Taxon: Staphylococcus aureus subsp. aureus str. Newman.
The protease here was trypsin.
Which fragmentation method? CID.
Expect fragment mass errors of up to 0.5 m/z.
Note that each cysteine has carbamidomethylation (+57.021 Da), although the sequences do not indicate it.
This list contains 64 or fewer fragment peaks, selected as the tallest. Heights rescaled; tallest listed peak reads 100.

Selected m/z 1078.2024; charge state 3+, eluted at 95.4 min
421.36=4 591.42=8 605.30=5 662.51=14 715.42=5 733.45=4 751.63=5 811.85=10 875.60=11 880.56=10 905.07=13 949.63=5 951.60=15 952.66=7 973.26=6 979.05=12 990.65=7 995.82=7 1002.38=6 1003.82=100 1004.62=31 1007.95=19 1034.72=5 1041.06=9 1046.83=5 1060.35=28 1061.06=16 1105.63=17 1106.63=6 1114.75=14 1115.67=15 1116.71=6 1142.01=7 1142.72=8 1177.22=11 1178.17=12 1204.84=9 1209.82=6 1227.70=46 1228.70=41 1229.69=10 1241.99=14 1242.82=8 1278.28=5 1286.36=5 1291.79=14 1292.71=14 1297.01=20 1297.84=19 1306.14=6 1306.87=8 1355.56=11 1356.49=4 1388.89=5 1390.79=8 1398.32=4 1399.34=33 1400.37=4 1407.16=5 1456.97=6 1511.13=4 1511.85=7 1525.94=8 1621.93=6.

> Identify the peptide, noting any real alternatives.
{"IVSHSVQEAYLPTGEGCLSVDDNVAGLVHR(+10.01)": "99%"}

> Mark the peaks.
421.36 [y3] | 591.42 [y5] | 662.51 [y6] | 875.60 [y8] | 990.65 [y9] | 1105.63 [y10] | 1204.84 [y11] | 1291.79 [y12] | 1621.93 [y15] | 811.85 [y15^2] | 1003.82 [y19^2] | 1060.35 [y20^2] | 1177.22 [y22^2] | 1241.99 [y23^2] | 1355.56 [y25^2] | 1007.95 [y28^3] | 751.63 [b7] | 880.56 [b8] | 951.60 [b9] | 1114.75 [b10] | 1227.70 [b11] | 1286.36 [b24^2] | 733.45 [b7-H2O] | 1209.82 [b11-H2O] | 1306.87 [b12-H2O] | 952.66 [b9 13C] | 1106.63 [y10 13C] | 1228.70 [b11 13C] | 1292.71 [y12 13C]

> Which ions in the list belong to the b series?
b7, b8, b9, b10, b11 and b24.

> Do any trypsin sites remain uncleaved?
Zero missed sites.

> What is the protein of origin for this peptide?
Peptide deformylase (def, P68826), residues 95 to 124 (not unique: other genes encoding it, 3).

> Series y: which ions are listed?
y3, y5, y6, y8, y9, y10, y11, y12, y15, y19, y20, y22, y23, y25 and y28.